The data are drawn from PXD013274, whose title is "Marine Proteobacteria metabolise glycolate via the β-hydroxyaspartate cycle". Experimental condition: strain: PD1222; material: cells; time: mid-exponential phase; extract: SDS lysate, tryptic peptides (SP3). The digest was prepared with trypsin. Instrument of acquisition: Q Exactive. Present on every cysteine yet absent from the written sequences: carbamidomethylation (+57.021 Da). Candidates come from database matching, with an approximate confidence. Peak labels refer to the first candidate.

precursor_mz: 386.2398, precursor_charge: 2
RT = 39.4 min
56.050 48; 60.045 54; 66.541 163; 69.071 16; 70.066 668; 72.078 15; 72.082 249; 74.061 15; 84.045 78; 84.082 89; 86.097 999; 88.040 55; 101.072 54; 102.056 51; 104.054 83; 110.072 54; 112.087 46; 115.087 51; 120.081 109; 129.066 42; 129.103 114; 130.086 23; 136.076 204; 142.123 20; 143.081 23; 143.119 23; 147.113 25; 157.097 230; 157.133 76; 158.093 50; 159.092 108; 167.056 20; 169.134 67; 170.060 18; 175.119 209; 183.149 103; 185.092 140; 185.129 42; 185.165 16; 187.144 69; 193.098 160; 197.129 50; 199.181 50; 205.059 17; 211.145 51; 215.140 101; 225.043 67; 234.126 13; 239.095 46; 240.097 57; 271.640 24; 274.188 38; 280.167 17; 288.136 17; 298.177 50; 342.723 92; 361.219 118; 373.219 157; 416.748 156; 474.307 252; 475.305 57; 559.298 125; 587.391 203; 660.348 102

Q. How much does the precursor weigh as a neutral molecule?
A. Take the m/z, subtract 1.00728, multiply what remains by 2, and you get 770.465 Da.

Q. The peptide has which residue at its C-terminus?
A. Arginine, i.e. R.

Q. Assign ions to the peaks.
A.
60.045 → a(1)
70.066 → immonium P
72.082 → immonium V
86.097 → immonium L/I
112.087 → immonium R-NH3
157.097 → a(2)
158.093 → y(1)-NH3
175.119 → y(1)
183.149 → internal PL-CO
185.092 → b(2)
211.145 → internal PL
274.188 → y(2)
280.167 → b(3)-H2O
298.177 → b(3)
342.723 → y(6)(2+)
361.219 → y(3)
474.307 → y(4)
587.391 → y(5)

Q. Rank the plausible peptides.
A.
- SPLLSVR | 99%

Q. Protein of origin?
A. ABC transporter related protein (Pden_1251, A1B1G2), residues 2 to 8.

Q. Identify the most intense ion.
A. The ion immonium L/I gives the peak at m/z 86.097; it corresponds to the immonium ion of leucine or isoleucine.

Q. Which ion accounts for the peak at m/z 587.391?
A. You are looking at y(5) at m/z 587.391, which corresponds to the last 5 residues (LLSVR), charge 1+.

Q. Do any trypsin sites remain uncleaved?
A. It has none.